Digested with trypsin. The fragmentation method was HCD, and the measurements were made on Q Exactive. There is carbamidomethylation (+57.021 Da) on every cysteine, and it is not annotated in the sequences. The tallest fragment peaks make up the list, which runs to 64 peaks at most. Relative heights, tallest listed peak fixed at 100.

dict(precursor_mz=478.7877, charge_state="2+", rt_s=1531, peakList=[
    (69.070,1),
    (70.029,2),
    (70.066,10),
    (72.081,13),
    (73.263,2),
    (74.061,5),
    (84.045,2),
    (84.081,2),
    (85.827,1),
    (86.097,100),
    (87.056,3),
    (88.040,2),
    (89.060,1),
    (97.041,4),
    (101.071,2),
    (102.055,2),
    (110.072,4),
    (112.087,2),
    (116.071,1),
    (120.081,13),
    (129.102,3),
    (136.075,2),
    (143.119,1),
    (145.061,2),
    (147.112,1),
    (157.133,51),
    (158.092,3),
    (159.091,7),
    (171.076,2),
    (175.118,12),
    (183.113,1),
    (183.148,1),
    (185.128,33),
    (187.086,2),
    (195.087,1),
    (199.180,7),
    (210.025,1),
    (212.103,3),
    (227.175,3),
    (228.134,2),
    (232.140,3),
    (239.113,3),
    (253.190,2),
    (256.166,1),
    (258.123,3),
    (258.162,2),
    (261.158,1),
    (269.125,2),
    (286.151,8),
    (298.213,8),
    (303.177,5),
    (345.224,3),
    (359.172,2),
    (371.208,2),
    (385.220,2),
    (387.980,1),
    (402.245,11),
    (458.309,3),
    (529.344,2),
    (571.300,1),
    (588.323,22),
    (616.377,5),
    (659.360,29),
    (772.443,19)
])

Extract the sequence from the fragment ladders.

Precursor record: m/z 478.7877 | charge 2+ | neutral mass 955.561 Da.

Reading the y ions from the C-terminus, with water plus a proton (19.018) as the start:
y1 175.118: +156.100 = R
y2 303.177: +128.059 = Q
y3 402.245: +99.068 = V
y4 588.323: +186.078 = W
y5 659.360: +71.037 = A
y6 772.443: +113.083 = L/I
MH+ minus the last y ion: 184.13 = perhaps A + L/I (order unknown)

b series, N-terminal end first, starting from the mass of a proton (1.007):
b2 185.128: +184.121 = perhaps A + L/I (order unknown)
b3 298.213: +113.085 = L/I

That gives [184.121 Da]LAWVQR; these steps do not settle the rest. Leu and Ile weigh the same, so both are written L.

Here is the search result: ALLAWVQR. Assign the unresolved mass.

Gap 184.121 -> AL (184.121)
Whole peptide: calculated 955.560 Da, measured 955.561.

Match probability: 99%
Ions assigned:
175.118	y1
303.177	y2
402.245	y3
588.323	y4
659.360	y5
772.443	y6
185.128	b2
298.213	b3
158.092	y1-NH3
286.151	y2-NH3
385.220	y3-NH3
571.300	y4-NH3
157.133	a2
199.180	LL-CO internal
227.175	LL internal
228.134	VQ internal
258.123	AW internal
371.208	LAW internal
72.081	imm V
84.045	imm Q-NH3
86.097	imm L/I
101.071	imm Q
112.087	imm R-NH3
159.091	imm W